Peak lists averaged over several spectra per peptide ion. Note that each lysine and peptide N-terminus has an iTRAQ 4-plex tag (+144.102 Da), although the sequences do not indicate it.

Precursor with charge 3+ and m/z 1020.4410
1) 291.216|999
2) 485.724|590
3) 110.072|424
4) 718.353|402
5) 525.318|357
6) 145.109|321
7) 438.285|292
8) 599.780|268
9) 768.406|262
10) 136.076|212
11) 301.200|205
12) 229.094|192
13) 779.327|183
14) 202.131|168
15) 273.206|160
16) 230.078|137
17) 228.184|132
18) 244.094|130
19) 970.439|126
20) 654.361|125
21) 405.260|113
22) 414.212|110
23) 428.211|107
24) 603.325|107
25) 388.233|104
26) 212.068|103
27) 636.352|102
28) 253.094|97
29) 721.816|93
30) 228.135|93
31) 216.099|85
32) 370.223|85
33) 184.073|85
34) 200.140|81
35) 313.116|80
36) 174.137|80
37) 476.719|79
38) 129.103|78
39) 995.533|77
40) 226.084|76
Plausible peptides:
1. GVSTNDHDLDEDDMNM(ox)DNINESFK, possible, 55%
2. GVSTNDHDLDEDDM(ox)NMDNINESFK, possible, 40%
Peak identities for the first candidate:
110.072  H immonium
145.109  intact tag
174.137  a(1)
200.140  internal NI-CO
202.131  b(1)
216.099  internal TN
226.084  internal NE-H2O
228.135  internal NI
230.078  internal ND
244.094  internal NE
253.094  internal DH
273.206  a(2)
291.216  y(1)
301.200  b(2)
370.223  b(3)-H2O
388.233  b(3)
428.211  b(7)^2
438.285  y(2)
476.719  b(8)-H2O^2
485.724  b(8)^2
525.318  y(3)
599.780  b(10)^2
603.325  b(5)
636.352  y(4)-H2O
654.361  y(4)
718.353  b(6)
721.816  b(12)^2
768.406  y(5)
779.327  b(13)^2
970.439  b(8)
995.533  y(7)

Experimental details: The material is from Plasmodium falciparum. Fragmentation = HCD.